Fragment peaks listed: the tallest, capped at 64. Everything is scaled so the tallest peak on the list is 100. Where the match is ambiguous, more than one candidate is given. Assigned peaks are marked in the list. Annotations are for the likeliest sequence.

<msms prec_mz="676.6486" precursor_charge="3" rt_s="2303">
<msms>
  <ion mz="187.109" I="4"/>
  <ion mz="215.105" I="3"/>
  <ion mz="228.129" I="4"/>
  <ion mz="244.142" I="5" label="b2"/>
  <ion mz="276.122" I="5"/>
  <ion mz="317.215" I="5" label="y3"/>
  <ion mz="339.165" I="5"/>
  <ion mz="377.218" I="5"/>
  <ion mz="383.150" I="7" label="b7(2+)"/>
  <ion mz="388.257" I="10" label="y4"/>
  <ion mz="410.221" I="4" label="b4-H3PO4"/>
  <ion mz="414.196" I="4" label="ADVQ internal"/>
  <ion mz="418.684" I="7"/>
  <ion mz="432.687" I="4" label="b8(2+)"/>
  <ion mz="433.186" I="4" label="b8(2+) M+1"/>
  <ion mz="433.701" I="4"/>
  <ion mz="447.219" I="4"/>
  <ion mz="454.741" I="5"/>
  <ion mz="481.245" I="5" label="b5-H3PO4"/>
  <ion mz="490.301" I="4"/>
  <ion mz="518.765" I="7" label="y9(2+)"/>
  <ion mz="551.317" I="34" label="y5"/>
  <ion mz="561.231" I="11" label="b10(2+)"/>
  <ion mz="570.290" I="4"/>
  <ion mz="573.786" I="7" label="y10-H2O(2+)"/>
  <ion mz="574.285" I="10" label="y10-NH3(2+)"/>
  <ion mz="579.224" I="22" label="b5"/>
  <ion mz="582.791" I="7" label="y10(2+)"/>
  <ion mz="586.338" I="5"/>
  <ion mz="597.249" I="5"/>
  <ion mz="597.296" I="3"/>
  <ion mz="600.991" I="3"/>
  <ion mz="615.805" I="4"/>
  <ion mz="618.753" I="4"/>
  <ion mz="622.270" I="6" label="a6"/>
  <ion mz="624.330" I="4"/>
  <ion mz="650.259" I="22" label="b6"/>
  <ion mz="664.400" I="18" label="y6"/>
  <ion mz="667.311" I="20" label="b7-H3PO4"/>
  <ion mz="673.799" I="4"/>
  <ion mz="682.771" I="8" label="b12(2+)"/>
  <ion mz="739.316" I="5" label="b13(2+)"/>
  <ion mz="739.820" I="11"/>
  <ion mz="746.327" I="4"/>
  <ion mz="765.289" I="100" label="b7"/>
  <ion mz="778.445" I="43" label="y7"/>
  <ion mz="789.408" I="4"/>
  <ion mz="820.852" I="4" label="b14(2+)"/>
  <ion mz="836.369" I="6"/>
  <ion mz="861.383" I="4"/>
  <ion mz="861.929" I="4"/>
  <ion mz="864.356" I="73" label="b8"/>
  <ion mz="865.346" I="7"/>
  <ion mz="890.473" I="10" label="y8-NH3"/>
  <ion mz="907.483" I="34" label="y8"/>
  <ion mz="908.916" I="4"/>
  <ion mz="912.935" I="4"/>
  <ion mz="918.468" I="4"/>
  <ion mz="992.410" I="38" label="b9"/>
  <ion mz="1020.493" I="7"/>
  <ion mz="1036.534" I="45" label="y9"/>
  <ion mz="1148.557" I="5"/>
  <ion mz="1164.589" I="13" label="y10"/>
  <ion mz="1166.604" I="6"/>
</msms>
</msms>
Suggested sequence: RSS(ph)PAADVQEENLYAAVK
ID confidence: 90%
Close rivals: RS(ph)SPAADVQEENLYAAVK (prob. 10%)
PTMs: phosphorylation on S3
Mass error: -6.0 ppm
Source protein: Leukocyte immunoglobulin-like receptor subfamily B member 3 (LILRB3, O75022)
Precursor neutral mass: 2026.924 Da

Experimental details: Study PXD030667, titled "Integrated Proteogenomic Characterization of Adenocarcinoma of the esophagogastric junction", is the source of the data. This sample is of Homo sapiens origin. Digestion was done with trypsin. The measurements were made on autoflex.